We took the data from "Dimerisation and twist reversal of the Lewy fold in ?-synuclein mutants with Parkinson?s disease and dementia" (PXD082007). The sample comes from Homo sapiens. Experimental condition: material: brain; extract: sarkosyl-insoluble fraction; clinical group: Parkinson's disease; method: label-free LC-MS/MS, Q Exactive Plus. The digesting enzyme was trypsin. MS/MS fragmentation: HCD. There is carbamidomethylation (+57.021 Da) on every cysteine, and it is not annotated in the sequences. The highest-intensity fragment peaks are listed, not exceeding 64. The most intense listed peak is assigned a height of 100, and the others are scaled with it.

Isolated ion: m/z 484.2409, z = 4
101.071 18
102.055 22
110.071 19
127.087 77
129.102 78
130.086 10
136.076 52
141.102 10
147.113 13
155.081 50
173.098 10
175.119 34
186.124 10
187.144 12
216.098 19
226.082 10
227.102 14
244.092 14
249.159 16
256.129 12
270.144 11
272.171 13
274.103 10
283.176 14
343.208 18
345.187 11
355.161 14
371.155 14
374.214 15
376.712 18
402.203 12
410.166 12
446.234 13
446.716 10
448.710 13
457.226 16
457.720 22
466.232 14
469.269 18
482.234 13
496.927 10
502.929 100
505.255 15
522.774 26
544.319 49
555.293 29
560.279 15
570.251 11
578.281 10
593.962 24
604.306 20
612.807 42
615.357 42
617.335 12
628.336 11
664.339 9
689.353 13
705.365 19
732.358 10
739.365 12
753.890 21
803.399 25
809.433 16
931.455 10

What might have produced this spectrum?
GPTGDPGKN[Deamidated]GDKGHAGLAGAR
Certainty: confident, 98%

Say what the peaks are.
| m/z | ion |
|---|---|
| 502.929 | y16+++ |
| 127.087 | a2 |
| 155.081 | b2 |
| 544.319 | y6 |
| 612.807 | y13++ |
| 615.357 | y7 |
| 175.119 | y1 |
| 555.293 | y12++ |
| 593.962 | y19+++ |
| 753.890 | y16++ |
| 110.071 | immonium H |
| 705.365 | y15++ |
| 376.712 | y8++ |
| 469.269 | y10++ |
| 809.433 | y9 |
| 560.279 | y18+++ |
| 374.214 | y4 |
| 371.155 | int(PTGD) |
| 283.176 | int(PGK) |
| 410.166 | b5-H2O |
| 256.129 | b3 |
| 570.251 | int(PGKN[Deamidated]GD) |
| 274.103 | int(TGD) |
| 186.124 | int(GK) |

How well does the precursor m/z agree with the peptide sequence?
By calculation the m/z is 484.2423, which means an error of -2.9 ppm.

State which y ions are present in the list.
y1, y4, y6, y7, y8, y9, y10, y12, y13, y15, y16, y18 and y19.

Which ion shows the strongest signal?
The annotation at m/z 502.929 is y16+++, which stands for the last 16 residues (PGKNGDKGHAGLAGAR), charge 3+.